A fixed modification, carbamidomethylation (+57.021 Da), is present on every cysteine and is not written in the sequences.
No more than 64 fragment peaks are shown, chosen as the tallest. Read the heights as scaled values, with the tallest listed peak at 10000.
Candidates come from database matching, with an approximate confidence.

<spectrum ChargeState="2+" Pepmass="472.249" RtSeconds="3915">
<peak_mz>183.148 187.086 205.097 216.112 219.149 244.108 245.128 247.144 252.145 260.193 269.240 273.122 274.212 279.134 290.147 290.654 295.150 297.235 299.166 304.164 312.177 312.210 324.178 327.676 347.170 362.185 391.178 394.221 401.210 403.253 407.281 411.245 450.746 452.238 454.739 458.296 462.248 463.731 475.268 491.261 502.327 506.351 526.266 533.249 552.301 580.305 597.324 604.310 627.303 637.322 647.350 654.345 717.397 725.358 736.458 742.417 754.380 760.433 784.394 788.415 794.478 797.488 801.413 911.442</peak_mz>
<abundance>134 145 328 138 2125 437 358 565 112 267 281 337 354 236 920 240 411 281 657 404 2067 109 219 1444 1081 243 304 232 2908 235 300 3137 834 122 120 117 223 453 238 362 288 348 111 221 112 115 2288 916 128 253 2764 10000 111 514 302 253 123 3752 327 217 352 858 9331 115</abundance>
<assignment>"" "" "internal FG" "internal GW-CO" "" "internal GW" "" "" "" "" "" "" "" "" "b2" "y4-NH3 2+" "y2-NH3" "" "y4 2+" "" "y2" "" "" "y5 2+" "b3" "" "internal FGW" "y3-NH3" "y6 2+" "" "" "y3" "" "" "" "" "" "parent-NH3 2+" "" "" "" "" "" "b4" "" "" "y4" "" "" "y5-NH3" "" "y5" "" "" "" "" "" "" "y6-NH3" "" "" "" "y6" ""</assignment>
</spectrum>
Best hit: (+43.01)-VFGWVHR 0.99
Modified residues: carbamylation on the N-terminus
Molecular formula: C45H62N14O9
Monoisotopic mass: 942.4824 Da
Protein: Asparagine--tRNA ligase, cytoplasmic (NARS1, O43776)
Position in protein: 130-136
Organism: Homo sapiens

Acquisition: Organism: Homo sapiens. Digestion was done with trypsin. Fragment ions were generated by HCD.